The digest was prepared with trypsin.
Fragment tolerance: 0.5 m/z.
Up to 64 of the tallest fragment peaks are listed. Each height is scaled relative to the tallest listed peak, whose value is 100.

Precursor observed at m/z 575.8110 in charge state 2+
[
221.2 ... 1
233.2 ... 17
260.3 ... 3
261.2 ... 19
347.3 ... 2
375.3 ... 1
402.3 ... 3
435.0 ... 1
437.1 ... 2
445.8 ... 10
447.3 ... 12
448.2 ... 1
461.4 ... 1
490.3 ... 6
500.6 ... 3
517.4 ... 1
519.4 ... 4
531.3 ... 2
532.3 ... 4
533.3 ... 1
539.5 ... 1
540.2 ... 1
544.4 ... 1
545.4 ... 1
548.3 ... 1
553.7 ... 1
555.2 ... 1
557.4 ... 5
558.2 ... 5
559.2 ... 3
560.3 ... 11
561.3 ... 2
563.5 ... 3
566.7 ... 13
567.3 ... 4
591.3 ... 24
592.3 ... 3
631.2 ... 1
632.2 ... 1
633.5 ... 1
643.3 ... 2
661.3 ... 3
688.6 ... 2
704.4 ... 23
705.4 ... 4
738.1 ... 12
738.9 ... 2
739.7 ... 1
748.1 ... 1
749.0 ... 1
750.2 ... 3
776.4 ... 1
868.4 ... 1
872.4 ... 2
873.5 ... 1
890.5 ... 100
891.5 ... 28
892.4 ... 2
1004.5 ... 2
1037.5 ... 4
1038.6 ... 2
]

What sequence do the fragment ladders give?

In neutral form, the 2+ precursor at m/z 575.8110 has a mass of 1149.607 Da.

We read the y series from the C-terminus, starting from water plus a proton (19.018):
y2 260.3: +241.3 = a gap that may be K/Q + L/I (this step gives no order)
y4 490.3: +230.0 = a gap that may be D + D, or E + T, or M + V (this step gives no order)
y5 591.3: +101.0 = T
y6 704.4: +113.1 = L/I
y7 890.5: +186.1 = W
y8 1037.5: +147.0 = F
Interval from the last y ion to the full peptide (MH+): 113.1 = L/I

Starting from a proton (1.007), the b series reads from the N-terminus:
b2 261.2: +260.2 = a gap that may be E + M, or F + L/I, or L/I + M(+15.99), or P + Y (this step gives no order)
b3 447.3: +186.1 = W
b4 560.3: +113.0 = L/I
b5 661.3: +101.0 = T
b7 891.5: +230.2 = a gap that may be D + D, or E + T, or M + V (this step gives no order)
b8 1004.5: +113.0 = L/I
Taking water and the last b ion from MH+ leaves 128.1 = K/Q

Sequence with mass gaps: LFWLT[230.2]L(K/Q). Read L as L or I.

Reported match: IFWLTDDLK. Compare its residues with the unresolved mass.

230.2 = DD (calculated 230.054)
Calculated mass 1149.607 Da; observed 1149.607 Da.

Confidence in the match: very high
Marked peaks: y(7) 890.5, b(7) 891.5, y(5) 591.3, y(6) 704.4, b(2) 261.2, a(2) 233.2, precursor-18(2+) 566.7, b(3) 447.3, b(4) 560.3, y(7)(2+) 445.8, y(4) 490.3, y(8) 1037.5, a(4) 532.3, y(6) 13C 705.4, y(8)(2+) 519.4, y(2) 260.3, y(5) 13C 592.3, b(5) 661.3, b(5)-18 643.3, b(8) 1004.5, y(7)-18 872.4, b(4) 13C 561.3, b(7) 13C 892.4, y(8) 13C 1038.6, b(3) 13C 448.2